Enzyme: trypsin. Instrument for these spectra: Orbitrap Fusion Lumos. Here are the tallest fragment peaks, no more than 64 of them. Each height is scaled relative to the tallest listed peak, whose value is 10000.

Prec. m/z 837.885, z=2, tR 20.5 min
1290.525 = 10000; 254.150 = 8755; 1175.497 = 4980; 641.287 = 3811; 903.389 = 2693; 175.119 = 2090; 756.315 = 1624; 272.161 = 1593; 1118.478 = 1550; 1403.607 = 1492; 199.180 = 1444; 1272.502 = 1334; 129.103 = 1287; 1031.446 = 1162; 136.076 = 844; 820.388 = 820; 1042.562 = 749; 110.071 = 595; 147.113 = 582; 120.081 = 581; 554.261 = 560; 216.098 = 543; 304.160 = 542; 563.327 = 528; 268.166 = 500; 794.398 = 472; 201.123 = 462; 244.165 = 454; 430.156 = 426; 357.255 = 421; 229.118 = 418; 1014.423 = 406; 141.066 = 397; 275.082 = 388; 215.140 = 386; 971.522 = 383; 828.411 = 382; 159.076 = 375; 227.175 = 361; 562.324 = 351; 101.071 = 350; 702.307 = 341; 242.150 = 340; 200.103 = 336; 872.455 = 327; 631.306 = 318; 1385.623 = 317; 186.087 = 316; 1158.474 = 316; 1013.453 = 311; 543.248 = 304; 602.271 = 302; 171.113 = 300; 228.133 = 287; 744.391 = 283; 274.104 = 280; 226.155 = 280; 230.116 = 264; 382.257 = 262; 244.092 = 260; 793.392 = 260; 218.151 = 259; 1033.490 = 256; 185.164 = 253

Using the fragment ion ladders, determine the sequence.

Precursor at m/z 837.885 and 2+, hence neutral mass 1673.755 Da.

Reading from the C-terminal end, the y series starts at water plus a proton (19.018):
y1 175.119: +156.101 = R
y2 304.160: +129.041 = E
y4 554.261: +250.101 = a gap that fits S + Y (order open)
y5 641.287: +87.026 = S
y6 756.315: +115.028 = D
y7 903.389: +147.074 = F
y8 1031.446: +128.057 = Q
y9 1118.478: +87.032 = S
y10 1175.497: +57.019 = G
y11 1290.525: +115.028 = D
y12 1403.607: +113.082 = L/I
Spacing between the final y ion and MH+: 271.16 = a gap that this step does not resolve

b ladder, read from the N-terminal end, beginning with a proton (1.007):
b2 159.076: +158.069 = a gap that fits A + S, or G + T (order open)
b3 272.161: +113.085 = L/I

So far the sequence reads {158.069}LLDGSQFDS{250.101}ER, with masses in place of the unread parts. Mass does not tell L from I, so L stands for either.

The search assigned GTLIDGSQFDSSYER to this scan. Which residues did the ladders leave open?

158.069 Da is GT, whose residues add up to 158.069.
250.101 Da is SY, whose residues add up to 250.095.
Total: 1673.753 Da calculated, 1673.755 Da from the precursor.

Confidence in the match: confident, 99%
Marked peaks: {"y(11)": 1290.525, "b(3)-H2O": 254.150, "y(10)": 1175.497, "y(5)": 641.287, "y(7)": 903.389, "y(1)": 175.119, "y(6)": 756.315, "b(3)": 272.161, "y(9)": 1118.478, "y(12)": 1403.607, "internal LI-CO": 199.180, "y(11)-H2O": 1272.502, "y(8)": 1031.446, "immonium Y": 136.076, "immonium F": 120.081, "y(4)": 554.261, "internal SQ": 216.098, "y(2)": 304.160, "internal ID-CO": 201.123, "a(3)": 244.165, "internal ID": 229.118, "y(8)-NH3": 1014.423, "b(2)-H2O": 141.066, "internal TL": 215.140, "b(2)": 159.076, "internal LI": 227.175, "immonium Q": 101.071, "y(12)²⁺": 702.307, "y(10)-NH3": 1158.474}